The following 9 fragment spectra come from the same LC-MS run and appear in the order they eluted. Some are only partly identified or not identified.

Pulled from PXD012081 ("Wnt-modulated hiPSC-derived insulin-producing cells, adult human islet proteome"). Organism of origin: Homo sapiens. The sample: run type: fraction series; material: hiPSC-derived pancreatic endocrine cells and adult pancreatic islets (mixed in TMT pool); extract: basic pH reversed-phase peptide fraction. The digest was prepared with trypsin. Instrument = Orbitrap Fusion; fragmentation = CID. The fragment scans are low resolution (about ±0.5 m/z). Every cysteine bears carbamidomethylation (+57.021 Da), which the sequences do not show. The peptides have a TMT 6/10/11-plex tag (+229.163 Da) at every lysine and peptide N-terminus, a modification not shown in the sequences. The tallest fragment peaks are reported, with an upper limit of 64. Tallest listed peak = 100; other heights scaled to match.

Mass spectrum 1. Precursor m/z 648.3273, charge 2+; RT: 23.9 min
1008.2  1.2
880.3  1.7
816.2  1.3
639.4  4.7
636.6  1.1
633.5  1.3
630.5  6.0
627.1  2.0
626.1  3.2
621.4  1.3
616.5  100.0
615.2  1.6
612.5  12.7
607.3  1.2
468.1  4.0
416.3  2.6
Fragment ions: 416.3 is b2 | 616.5 is b4 | 639.4 is prec-H2O++
Top candidate: ADLSAM(ox)SAER
Probability: 60%
Alternative assignments: none

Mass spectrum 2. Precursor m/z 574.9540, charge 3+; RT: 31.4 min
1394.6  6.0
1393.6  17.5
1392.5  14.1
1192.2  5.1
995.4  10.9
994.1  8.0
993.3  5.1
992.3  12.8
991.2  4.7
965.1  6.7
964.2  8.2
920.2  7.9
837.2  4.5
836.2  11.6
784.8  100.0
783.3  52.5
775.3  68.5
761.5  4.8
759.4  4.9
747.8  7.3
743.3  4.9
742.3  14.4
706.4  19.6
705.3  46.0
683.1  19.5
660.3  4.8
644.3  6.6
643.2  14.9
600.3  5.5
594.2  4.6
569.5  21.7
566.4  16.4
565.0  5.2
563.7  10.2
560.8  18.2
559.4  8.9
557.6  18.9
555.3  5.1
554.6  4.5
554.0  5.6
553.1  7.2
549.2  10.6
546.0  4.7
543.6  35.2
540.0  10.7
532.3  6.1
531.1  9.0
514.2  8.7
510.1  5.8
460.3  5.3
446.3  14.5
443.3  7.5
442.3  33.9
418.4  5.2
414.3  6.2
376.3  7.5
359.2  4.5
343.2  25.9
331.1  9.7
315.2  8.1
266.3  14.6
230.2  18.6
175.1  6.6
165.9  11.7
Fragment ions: 165.9 is y2++ | 175.1 is y1 | 266.3 is y4++ | 331.1 is y2 | 359.2 is b1 | 446.3 is b2 | 460.3 is y3 | 514.2 is y4-NH3 | 531.1 is y4 | 532.3 is b7++ | 549.2 is a3 | 643.2 is y5-NH3 | 644.3 is y5-NH3 isotope | 660.3 is y5 | 683.1 is y11++ | 705.3 is b4 | 706.4 is b4 isotope | 742.3 is y6-NH3 | 743.3 is y6-NH3 isotope | 759.4 is y6 | 775.3 is b11++ | 836.2 is b5 | 837.2 is b5 isotope | 964.2 is b6 | 1392.5 is b10
Top candidate: ESMQMQVEAERR
Probability: 99%
Alternative assignments: none
Precursor mass error: +0.6 ppm
Protein: Stomatin-like protein 2, mitochondrial (STOML2, Q9UJZ1)
Protein positions: 188-199

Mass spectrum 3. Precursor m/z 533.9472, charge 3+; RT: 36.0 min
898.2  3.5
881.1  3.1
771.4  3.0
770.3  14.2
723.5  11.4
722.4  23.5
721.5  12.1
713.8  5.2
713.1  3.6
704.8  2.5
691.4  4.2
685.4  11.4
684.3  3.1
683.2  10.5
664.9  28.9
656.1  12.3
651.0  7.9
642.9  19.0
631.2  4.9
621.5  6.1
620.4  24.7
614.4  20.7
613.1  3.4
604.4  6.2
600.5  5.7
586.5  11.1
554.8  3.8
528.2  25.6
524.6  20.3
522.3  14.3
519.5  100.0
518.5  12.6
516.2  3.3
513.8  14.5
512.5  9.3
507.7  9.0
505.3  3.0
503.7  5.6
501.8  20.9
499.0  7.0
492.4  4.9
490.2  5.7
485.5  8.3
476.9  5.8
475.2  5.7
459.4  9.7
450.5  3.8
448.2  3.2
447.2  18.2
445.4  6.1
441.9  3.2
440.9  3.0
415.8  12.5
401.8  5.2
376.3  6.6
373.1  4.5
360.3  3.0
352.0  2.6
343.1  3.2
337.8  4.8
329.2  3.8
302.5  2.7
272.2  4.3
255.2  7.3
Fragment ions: 272.2 is y2 | 373.1 is y3 | 415.8 is b5++ | 459.4 is b6++ | 614.4 is b8++ | 664.9 is b9++ | 683.2 is y5 | 685.4 is b4-NH3 | 770.3 is y6 | 771.4 is y6 isotope
Top candidate: RCGVQSFYTPR
Probability: 99%
Alternative assignments: none
Precursor mass error: +0.5 ppm
Protein: Centromere protein V (CENPV, Q7Z7K6)
Protein positions: 218-228

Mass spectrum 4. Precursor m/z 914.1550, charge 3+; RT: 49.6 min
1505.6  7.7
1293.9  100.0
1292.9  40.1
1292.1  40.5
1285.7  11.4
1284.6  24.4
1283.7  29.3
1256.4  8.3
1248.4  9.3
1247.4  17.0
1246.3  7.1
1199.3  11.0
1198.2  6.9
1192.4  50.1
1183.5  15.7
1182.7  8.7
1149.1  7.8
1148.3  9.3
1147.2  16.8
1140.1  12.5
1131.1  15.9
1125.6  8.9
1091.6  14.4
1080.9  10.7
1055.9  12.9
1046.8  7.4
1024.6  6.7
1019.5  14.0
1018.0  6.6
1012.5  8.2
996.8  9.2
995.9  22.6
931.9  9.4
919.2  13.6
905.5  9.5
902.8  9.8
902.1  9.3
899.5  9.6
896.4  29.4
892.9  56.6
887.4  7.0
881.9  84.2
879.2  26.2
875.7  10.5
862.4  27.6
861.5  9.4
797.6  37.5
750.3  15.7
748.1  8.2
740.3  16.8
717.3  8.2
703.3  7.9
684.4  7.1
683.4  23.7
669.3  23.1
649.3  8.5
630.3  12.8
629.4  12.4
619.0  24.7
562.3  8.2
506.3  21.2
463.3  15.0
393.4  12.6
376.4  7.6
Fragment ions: 463.3 is y2 | 562.3 is y3 | 630.3 is b4 | 649.3 is y4 | 683.4 is y8++ | 717.3 is b5 | 748.1 is y9++ | 750.3 is y5 | 797.6 is y10++ | 862.4 is y6-NH3 or y11++ | 879.2 is y6 | 919.2 is b7 | 931.9 is b13++ | 995.9 is b14++ | 1012.5 is y14++ | 1055.9 is y15++ | 1080.9 is b16-H2O++ | 1091.6 is y16++ | 1147.2 is b9 | 1148.3 is b9 isotope | 1192.4 is y18++ | 1246.3 is b10
Top candidate: QSNASSDVEVEEKETSVSK
Probability: 99%
Alternative assignments: none
Precursor mass error: +1.8 ppm
Protein: PC4 and SFRS1-interacting protein (PSIP1, O75475)
Protein positions: 101-119

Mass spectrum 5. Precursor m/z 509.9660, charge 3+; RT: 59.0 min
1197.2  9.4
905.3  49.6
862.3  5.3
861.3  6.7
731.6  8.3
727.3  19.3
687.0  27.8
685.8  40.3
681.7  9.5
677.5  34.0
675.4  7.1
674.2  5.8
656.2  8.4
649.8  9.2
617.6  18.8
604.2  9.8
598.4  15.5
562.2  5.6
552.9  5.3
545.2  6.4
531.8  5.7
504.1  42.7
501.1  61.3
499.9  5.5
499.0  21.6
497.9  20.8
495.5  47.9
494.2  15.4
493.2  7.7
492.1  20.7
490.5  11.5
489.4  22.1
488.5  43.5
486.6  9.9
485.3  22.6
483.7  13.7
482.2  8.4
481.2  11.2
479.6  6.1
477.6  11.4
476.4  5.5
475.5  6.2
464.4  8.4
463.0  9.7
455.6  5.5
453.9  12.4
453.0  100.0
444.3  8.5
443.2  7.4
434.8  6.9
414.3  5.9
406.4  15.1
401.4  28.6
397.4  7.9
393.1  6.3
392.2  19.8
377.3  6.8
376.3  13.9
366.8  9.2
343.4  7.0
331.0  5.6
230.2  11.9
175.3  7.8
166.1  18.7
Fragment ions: 166.1 is y2++ | 175.3 is y1 | 343.4 is b1 | 392.2 is y6-H2O++ | 401.4 is y6++ | 414.3 is b2 | 443.2 is y3-NH3 | 485.3 is b3 or b7++ | 504.1 is prec-H2O+++ | 598.4 is b4 | 677.5 is b10++ | 727.3 is b5
Top candidate: LAALEQNVERR
Probability: 99%
Alternative assignments: none
Precursor mass error: +2.0 ppm
Protein: Bromodomain adjacent to zinc finger domain protein 2A (BAZ2A, Q9UIF9)
Protein positions: 1590-1600

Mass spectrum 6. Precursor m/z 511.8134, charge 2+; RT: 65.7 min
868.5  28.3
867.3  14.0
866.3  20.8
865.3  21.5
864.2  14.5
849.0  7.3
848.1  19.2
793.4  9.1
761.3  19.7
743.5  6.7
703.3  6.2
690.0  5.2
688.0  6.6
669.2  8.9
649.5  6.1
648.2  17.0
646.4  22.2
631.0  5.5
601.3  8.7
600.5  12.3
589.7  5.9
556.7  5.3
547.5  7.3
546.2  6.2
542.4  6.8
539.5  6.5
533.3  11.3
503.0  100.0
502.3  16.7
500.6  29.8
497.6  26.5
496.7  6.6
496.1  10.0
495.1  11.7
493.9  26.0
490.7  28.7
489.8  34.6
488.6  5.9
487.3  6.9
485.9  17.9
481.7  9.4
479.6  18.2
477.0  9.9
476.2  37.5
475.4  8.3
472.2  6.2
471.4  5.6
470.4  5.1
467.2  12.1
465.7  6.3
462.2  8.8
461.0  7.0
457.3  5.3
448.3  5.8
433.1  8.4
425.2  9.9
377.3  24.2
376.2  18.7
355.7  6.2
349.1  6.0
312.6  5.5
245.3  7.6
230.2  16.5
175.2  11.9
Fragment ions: 175.2 is y1 | 349.1 is a1 | 377.3 is b1 | 462.2 is a2 | 472.2 is b2-H2O | 476.2 is y4 | 477.0 is y4 isotope | 503.0 is prec-H2O++ | 533.3 is y5 | 547.5 is b3 | 646.4 is y6 | 648.2 is b4 | 743.5 is b5-H2O | 761.3 is b5
Top candidate: FLGTLSR
Probability: 99%
Alternative assignments: none
Precursor mass error: -0.1 ppm
Protein: Ras-responsive element-binding protein 1 (RREB1, Q92766)
Protein positions: 1404-1410

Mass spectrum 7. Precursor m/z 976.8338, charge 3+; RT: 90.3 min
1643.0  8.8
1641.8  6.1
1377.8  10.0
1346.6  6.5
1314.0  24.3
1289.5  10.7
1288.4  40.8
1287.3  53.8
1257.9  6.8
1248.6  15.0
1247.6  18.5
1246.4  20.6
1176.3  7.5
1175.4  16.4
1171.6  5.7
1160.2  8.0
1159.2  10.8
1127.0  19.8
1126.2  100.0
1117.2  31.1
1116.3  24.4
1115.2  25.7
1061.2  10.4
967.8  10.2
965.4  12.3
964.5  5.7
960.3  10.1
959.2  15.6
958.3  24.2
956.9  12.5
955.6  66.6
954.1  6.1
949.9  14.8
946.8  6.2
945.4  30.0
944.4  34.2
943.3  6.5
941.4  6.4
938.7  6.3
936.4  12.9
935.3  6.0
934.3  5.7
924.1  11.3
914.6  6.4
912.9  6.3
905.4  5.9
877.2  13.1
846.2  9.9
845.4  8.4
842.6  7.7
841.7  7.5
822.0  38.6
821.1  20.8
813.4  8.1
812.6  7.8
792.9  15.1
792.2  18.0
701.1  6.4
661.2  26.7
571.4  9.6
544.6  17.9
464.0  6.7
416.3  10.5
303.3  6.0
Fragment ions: 416.3 is y4 | 544.6 is b10++ | 792.2 is b15++ | 821.1 is y16++ | 841.7 is b16++ | 845.4 is b7 | 846.2 is y8 | 877.2 is b17++ | 934.3 is b18++ | 944.4 is b8 | 955.6 is y19-H2O++ | 964.5 is y19++ | 1061.2 is y10 | 1159.2 is b11 | 1160.2 is b11 isotope | 1175.4 is y11 | 1176.3 is y11 isotope | 1246.4 is y12 | 1287.3 is b12 | 1288.4 is b12 isotope | 1314.0 is b25++ | 1377.8 is b27++ | 1641.8 is y16
Top candidate: AEAGADTVGSAQPQAVANSQSETLLGAR
Probability: 90%
Alternative assignments: none
Precursor mass error: +0.3 ppm
Protein: Armadillo repeat-containing X-linked protein 4 (ARMCX4, Q5H9R4)
Protein positions: 978-1005

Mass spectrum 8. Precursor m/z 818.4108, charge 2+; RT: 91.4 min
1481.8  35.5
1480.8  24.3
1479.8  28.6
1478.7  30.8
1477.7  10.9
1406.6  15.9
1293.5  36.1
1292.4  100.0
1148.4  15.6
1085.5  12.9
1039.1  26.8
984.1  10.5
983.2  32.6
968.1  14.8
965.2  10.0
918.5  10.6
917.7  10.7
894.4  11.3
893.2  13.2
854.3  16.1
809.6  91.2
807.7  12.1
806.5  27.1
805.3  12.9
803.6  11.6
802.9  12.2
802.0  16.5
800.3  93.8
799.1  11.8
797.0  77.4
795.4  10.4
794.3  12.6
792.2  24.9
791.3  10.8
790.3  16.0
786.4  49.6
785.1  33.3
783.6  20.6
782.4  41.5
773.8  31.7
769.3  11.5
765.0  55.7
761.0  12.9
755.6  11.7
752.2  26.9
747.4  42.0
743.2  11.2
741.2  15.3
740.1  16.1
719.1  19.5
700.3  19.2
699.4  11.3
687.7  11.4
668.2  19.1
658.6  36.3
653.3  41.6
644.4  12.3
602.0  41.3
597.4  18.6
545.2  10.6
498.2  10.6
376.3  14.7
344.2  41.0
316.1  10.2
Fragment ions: 316.1 is a1 | 344.2 is b1 | 498.2 is b3 | 597.4 is b4 | 653.3 is y5 | 668.2 is b5 | 782.4 is y6 | 783.6 is y6 isotope | 809.6 is prec-H2O++ | 854.3 is b6 | 968.1 is y7 | 983.2 is b7 | 984.1 is b7 isotope | 1039.1 is y8 | 1292.4 is y11 | 1293.5 is y11 isotope
Top candidate: NPGVAWEYSMPR
Probability: 99%
Alternative assignments: none
Precursor mass error: -0.5 ppm
Protein: A disintegrin and metalloproteinase with thrombospondin motifs 16 (ADAMTS16, Q8TE57)
Protein positions: 848-859

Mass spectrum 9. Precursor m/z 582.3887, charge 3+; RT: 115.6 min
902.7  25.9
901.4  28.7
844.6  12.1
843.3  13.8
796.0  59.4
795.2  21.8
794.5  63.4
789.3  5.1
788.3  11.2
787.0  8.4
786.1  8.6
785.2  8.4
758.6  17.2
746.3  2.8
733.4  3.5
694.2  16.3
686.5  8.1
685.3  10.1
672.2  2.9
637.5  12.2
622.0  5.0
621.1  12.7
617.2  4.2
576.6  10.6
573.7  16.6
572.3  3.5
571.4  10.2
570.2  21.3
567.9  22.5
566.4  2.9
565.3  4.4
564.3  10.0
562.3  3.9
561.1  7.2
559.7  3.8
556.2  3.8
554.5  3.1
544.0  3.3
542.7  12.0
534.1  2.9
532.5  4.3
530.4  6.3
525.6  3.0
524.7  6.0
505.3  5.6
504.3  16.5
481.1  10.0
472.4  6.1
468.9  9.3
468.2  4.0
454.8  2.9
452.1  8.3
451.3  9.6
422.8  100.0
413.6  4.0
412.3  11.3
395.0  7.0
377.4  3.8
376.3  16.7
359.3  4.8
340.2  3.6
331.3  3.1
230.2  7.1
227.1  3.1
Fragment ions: 331.3 is a1 | 376.3 is y1 | 377.4 is y1 isotope | 481.1 is y4++ | 530.4 is y5++ | 576.6 is prec-H2O+++ | 637.5 is y7++ | 694.2 is y8++ | 733.4 is y2
Top candidate: EITLVNLKK
Probability: 90%
Alternative assignments: none
Precursor mass error: +0.7 ppm
Protein: Tyrosine-protein phosphatase non-receptor type 13 (PTPN13, Q12923)
Protein positions: 1090-1098